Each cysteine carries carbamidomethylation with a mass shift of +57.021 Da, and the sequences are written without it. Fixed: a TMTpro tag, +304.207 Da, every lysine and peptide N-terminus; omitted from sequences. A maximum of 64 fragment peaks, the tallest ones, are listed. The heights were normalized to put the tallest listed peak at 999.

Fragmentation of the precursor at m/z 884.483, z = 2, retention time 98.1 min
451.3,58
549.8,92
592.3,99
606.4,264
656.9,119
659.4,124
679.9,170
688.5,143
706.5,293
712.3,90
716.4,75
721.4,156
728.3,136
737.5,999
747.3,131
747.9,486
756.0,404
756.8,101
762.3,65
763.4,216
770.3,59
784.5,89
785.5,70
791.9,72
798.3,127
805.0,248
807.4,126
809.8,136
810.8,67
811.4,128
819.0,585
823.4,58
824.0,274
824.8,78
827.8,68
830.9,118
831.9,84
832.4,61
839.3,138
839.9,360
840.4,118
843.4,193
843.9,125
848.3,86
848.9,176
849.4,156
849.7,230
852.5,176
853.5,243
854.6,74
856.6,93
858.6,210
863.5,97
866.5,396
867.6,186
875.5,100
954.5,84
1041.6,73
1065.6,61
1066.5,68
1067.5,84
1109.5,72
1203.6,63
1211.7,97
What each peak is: 659.4 [b3]; 688.5 [a4]; 716.4 [b4]; 737.5 [b11(2+)]; 819.0 [b12(2+)]; 853.5 [b5]; 854.6 [b5+i]; 875.5 [precursor-H2O(2+)]; 954.5 [b6]; 1041.6 [b7]; 1109.5 [y10]; 1211.7 [b9]
Match: QLLGHTSGLFDYL
Certainty: 99%
Modifications: only the fixed ones; Bond coverage: 8 of 12; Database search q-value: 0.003; Specificity: one end was not made by the enzyme

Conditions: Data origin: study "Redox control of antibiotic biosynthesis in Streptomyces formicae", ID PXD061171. Taxonomy: Streptomyces formicae. The sample: material: whole-cell biomass; medium: SFM agar; time: 5 days growth. The protease here was trypsin. For these measurements the instrument was Orbitrap Eclipse and fragmentation was done by CID. The fragment scans are low resolution (about ±0.5 m/z).